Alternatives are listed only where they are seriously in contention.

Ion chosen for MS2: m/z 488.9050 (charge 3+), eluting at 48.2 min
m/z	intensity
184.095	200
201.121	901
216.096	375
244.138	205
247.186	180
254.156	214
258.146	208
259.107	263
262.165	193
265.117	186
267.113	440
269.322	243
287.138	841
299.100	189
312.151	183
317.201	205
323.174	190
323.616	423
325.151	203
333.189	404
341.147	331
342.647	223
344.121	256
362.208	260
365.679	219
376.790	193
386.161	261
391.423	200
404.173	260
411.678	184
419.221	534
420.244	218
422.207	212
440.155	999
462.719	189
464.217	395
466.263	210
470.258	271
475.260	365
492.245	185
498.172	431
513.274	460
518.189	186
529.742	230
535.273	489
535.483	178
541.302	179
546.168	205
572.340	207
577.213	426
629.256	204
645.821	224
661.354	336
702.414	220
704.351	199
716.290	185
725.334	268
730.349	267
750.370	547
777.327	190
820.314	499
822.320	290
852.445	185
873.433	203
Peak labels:
- y4, 419.221
- y7, 702.414
- y9++, 513.274
- b3, 440.155
- b4, 577.213
- b6, 820.314
- y5-NH3++, 258.146
Likeliest peptide: [Acetyl]-MEHHWGLITGNK
Confidence in the match: 0.90
Alternatives: none
PTMs: acetylation on the N-terminus; Calculated mass: 1463.6980 Da; Cleavages seen: 5 of 11; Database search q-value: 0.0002; Neutral mass: 1463.693 Da; Order taken from the database: M1-H3, T9-K12

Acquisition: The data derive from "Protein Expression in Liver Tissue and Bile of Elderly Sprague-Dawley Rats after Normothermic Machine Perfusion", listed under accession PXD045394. Species of origin: Rattus norvegicus. Recorded for this sample: strain: Sprague-Dawley; material: liver tissue. Digestion of the proteins employed trypsin. Spectra from impact II.